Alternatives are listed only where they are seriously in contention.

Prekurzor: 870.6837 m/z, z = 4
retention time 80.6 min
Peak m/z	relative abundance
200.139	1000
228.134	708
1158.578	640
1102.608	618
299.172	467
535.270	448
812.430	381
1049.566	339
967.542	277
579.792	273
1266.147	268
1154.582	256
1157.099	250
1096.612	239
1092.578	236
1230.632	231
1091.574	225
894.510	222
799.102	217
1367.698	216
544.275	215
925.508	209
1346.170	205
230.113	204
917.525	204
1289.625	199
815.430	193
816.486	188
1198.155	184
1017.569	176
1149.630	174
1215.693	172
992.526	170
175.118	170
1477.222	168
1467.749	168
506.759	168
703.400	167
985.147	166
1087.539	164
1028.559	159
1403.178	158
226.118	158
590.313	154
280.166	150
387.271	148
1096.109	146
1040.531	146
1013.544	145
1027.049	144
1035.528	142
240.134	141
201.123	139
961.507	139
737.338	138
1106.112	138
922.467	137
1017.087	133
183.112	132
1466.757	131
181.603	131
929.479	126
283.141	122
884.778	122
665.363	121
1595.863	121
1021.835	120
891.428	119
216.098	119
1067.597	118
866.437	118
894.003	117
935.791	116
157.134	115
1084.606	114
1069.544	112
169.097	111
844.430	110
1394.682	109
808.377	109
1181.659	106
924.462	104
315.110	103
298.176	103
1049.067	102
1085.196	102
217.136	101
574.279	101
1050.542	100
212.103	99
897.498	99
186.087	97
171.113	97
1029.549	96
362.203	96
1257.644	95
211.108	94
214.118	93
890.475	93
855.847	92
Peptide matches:
* NLATQFNC[+57.0215]AFMETSAKAKVNVNDIFYDLVR (99%)
Calculated monoisotopic mass: 3478.7013 Da
Backbone bonds with an ion: 19 of 29
Protein match: Ras-related protein Rap1 (Rap1, P08645)
Location: 133-162
Neutral mass: 3478.706 Da
Order not shown by the fragments: N1-L2, T4-F6, T13-A15, K16-K18, N20-V21, Y26-D27, L28-V29
Peak assignments: y1 175.118, a2 200.139, b2-NH3 211.108, b2 228.134, b3 299.172, y3 387.271, y5 665.363, y6 812.430, y22+++ 844.430, precursor-NH3++++ 866.437, y15++ 897.498, y7 925.508, y24+++ 935.791, y17-H2O++ 967.542, y18++ 1027.049, y8 1040.531, y19++ 1091.574, y9 1154.582, y20++ 1157.099, y21++ 1230.632, y22-NH3++ 1257.644, y22++ 1266.147, y23++ 1346.170, y11 1367.698, y24-NH3++ 1394.682, y24++ 1403.178, y12 1466.757, y12 iso1 1467.749

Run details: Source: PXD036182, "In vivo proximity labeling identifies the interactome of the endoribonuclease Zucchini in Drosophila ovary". The sample was prepared from Drosophila melanogaster. TurboID proximity labeling in Drosophila ovaries was used to map the proximal proteome of the piRNA biogenesis endoribonuclease Zucchini (Zuc). Biotinylated peptides from ovaries expressing Zuc-TurboID were compared with a control TurboID construct, here a nuclear export signal (NES) TurboID. The sample: material: ovary; genotype: transgenic Zucchini-TurboID; treatment: bait: Zucchini-TurboID; extract: streptavidin-enriched biotinylated peptides. The protease here was trypsin. Acquisition details: instrument Orbitrap Eclipse, fragmentation HCD.